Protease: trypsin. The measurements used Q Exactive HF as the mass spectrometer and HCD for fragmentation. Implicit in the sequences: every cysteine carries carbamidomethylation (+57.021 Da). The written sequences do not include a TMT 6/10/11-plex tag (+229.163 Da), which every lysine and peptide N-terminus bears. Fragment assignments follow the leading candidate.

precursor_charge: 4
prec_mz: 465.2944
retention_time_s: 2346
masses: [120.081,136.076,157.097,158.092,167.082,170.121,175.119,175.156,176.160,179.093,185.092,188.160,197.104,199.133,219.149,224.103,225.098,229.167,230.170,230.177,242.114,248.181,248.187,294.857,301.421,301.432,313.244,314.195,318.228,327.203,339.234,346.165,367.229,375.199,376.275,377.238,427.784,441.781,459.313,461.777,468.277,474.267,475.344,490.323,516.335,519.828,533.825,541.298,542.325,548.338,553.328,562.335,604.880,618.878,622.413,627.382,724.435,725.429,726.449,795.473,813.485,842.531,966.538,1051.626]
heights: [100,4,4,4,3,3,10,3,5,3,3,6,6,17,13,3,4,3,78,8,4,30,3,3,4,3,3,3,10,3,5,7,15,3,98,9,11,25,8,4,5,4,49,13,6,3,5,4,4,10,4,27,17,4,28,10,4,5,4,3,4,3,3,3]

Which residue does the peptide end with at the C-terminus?
Lysine (K).

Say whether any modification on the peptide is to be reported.
Modifications to report: none.

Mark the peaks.
* 376.28 = y1
* 475.34 = y2
* 622.41 = y3
* 367.23 = b1
* 468.28 = b2
* 441.78 = b4++
* 294.86 = b4+++
* 533.83 = b6++
* 562.34 = b7++
* 618.88 = b8++
* 553.33 = b7-H2O++
* 339.23 = a1
* 157.10 = int. PS-CO
* 167.08 = int. PS-H2O
* 185.09 = int. PS
* 224.10 = int. PSG-H2O
* 242.11 = int. PSG
* 516.34 = int. TGK
* 120.08 = imm F
* 230.17 = intact tag

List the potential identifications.
HTGKPSGIFVK
P(correct): 0.99